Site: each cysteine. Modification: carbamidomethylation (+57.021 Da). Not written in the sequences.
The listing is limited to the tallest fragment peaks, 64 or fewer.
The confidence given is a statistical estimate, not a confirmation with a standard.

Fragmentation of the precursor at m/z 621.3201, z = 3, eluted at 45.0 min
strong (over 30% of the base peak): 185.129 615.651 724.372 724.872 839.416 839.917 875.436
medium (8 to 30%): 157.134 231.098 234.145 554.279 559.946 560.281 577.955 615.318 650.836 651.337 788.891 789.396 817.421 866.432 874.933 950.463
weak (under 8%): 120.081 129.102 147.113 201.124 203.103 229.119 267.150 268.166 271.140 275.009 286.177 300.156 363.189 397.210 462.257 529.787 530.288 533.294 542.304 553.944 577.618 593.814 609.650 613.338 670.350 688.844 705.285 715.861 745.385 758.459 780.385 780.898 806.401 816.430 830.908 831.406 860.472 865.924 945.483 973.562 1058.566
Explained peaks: immonium F = 120.081, y1-H2O = 129.102, y1 = 147.113, a2 = 157.134, b2 = 185.129, int VQ[+0.9840]-CO = 201.124, int TE-CO = 203.103, int VQ[+0.9840] = 229.119, int TE = 231.098, y2 = 234.145, y5 2+ = 267.150, b3-H2O = 268.166, b3 = 286.177, int AVQ[+0.9840] = 300.156, y3 = 363.189, b4-H2O = 397.210, y4 = 462.257, y9 2+ = 529.787, y9 2+ M+1 = 530.288, y5 = 533.294, y14 3+ = 559.946, y14 3+ M+1 = 560.281, y10 2+ = 593.814, precursor-H2O 3+ = 615.318, precursor-NH3 3+ = 615.651, y11 2+ = 650.836, y11 2+ M+1 = 651.337, y6 = 670.350, y12-NH3 2+ = 715.861, y12 2+ = 724.372, y12 2+ M+1 = 724.872, y13-NH3 2+ = 780.385, y13 2+ = 788.891, b14-NH3 2+ = 806.401, y7 = 817.421, y14-NH3 2+ = 830.908, y14-NH3 2+ M+1 = 831.406, y14 2+ = 839.416, y14 2+ M+1 = 839.917, y15-H2O 2+ = 865.924, y15 2+ = 874.933, y8 = 945.483, y9 = 1058.566
Possible peptides:
- IATEFNQLQFHAVQ[+0.9840]SK (99%)
Modifications: deamidation on Q14; Intensity explained: 76%; Bonds covered: 15 of 15; Source protein: Conserved oligomeric Golgi complex subunit 2 (COG2, Q14746); Position in protein: 173-188; Order not fixed by the main ion series: none

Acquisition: Origin (species): Homo sapiens. Proteins were proteolysed with trypsin. The peptide ions were fragmented by HCD.